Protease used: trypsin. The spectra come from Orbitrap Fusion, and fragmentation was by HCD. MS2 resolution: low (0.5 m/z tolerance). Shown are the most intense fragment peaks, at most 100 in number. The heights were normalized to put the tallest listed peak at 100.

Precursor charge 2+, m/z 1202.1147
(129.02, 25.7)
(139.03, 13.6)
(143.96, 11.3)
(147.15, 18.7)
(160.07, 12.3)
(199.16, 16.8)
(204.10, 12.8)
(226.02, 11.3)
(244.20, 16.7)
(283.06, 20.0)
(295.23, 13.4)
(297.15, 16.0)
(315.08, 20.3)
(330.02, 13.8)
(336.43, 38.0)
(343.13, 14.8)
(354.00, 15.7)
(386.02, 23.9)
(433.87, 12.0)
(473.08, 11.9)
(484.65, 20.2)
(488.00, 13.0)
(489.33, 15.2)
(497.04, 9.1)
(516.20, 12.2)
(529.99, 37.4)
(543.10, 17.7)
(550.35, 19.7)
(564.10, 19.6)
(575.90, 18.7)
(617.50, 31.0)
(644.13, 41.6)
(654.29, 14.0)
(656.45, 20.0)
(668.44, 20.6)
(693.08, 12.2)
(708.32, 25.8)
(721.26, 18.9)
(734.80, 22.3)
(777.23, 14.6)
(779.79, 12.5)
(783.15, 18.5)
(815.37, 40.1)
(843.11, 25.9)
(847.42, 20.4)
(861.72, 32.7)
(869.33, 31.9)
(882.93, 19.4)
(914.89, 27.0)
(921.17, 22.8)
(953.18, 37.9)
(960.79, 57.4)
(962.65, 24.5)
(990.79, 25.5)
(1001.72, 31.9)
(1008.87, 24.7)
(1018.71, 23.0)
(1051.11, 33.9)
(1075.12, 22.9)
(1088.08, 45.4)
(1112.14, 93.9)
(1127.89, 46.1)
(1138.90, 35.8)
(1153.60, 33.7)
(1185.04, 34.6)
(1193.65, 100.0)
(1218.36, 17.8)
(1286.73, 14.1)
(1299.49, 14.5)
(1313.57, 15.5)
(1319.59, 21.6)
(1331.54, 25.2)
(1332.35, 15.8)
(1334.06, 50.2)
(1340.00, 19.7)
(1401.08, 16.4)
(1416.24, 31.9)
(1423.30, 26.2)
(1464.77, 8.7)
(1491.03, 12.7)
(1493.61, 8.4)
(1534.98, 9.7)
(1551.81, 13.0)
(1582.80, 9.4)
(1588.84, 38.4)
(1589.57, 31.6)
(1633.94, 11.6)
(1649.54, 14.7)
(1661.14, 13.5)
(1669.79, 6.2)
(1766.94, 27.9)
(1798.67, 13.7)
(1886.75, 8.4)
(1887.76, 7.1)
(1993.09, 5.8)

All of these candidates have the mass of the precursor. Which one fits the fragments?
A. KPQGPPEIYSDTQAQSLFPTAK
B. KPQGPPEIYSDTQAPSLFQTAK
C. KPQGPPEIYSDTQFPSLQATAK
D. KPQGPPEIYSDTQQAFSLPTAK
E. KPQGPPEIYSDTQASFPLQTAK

C, namely KPQGPPEIYSDTQFPSLQATAK.

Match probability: 0.95
Labelled peaks: 129.02 -> y1-H2O | 147.15 -> y1 | 226.02 -> b2 | 354.00 -> b3 | 815.37 -> y8 | 847.42 -> b8 | 962.65 -> y9 | 1313.57 -> b12 | 1588.84 -> b14 | 1669.79 -> y15 | 1798.67 -> y16 | 1993.09 -> y18